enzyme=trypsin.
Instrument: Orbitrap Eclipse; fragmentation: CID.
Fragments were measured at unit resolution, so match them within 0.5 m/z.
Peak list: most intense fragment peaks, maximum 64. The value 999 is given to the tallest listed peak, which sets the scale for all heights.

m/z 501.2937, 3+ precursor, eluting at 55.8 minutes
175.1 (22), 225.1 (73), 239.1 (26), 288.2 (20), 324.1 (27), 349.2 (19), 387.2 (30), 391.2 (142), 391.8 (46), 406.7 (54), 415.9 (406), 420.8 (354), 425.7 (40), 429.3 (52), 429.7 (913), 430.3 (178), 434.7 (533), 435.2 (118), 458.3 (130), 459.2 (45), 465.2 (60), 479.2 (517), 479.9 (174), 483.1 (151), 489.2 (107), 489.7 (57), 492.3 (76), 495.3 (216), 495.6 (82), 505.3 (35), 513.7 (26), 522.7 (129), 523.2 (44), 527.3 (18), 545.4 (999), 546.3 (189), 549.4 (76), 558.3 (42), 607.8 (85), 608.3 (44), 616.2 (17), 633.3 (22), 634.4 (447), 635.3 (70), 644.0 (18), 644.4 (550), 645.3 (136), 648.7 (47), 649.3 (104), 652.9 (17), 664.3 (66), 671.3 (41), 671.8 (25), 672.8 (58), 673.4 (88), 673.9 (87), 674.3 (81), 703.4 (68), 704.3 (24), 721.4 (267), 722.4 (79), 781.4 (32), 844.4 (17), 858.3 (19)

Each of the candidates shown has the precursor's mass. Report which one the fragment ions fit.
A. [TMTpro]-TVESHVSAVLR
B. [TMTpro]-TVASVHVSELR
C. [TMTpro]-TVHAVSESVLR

Selected: A, [TMTpro]-TVESHVSAVLR. For the b and y ions, the match counts are 20 for A, 6 for B and 9 for C.

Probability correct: 99%
Fragment ions: 175.1: y1 +R; 288.2: y2 +L; 387.2: y3 +V; 458.3: y4 +A; 545.4: y5 +S; 644.4: y6 +V; 781.4: y7 +H; 391.2: y7++; 434.7: y8++ +S; 505.3: b2 +[TMTpro]-TV; 634.4: b3 +E; 721.4: b4 +S; 429.7: b5++ +H; 479.2: b6++ +V; 522.7: b7++ +S; 558.3: b8++ +A; 607.8: b9++ +V; 664.3: b10++ +L; 703.4: b4-H2O; 420.8: b5-H2O++; 495.3: precursor-H2O+++; 459.2: y4 iso1; 546.3: y5 iso1; 635.3: b3 iso1; 645.3: y6 iso1; 704.3: b4-H2O iso1; 722.4: b4 iso1